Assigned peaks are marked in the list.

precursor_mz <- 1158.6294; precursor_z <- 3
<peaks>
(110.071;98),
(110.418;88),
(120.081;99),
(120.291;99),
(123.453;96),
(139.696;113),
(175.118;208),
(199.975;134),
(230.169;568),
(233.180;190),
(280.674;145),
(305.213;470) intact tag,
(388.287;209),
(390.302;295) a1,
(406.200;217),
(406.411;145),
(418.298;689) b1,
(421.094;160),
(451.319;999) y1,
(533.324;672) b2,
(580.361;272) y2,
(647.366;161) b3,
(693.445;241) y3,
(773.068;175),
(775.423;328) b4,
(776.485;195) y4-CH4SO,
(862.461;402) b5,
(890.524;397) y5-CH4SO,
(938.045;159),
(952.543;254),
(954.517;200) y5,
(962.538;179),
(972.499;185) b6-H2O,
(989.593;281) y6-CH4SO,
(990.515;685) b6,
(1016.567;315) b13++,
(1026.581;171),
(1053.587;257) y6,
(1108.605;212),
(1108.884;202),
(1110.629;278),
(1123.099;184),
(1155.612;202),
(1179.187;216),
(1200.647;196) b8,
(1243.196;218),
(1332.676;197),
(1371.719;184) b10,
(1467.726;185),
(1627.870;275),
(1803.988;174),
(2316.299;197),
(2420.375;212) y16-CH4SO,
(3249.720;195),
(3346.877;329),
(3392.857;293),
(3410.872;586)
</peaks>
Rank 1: (tmtpro)-IDNQSQPLGNK(tmtpro)VEM(ox)EIVNM(ox)LEK(tmtpro), very high
Modified residues: a TMTpro tag on the N-terminus, a TMTpro tag on K11, oxidation on M14, oxidation on M19 and a TMTpro tag on K22 | Calculated monoisotopic mass: 3472.8727 Da | Error: -1.8 ppm | Explained intensity: 51% | Bonds covered: 14 of 21 | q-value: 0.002 | Taxon: Mus musculus | Observed mass: 3472.866 Da

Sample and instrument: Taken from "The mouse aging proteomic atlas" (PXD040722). The sample was obtained from Mus musculus. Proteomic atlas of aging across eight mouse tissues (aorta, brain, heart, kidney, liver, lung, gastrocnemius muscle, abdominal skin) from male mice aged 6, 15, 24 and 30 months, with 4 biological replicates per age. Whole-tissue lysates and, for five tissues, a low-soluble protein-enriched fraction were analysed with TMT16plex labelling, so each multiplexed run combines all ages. Recorded for this sample: strain: C57BL/6J; genotype: wild type; mixed in run: ages 6, 15, 24 and 30 months. Digestion: trypsin. Instrument of acquisition: Orbitrap Fusion Lumos.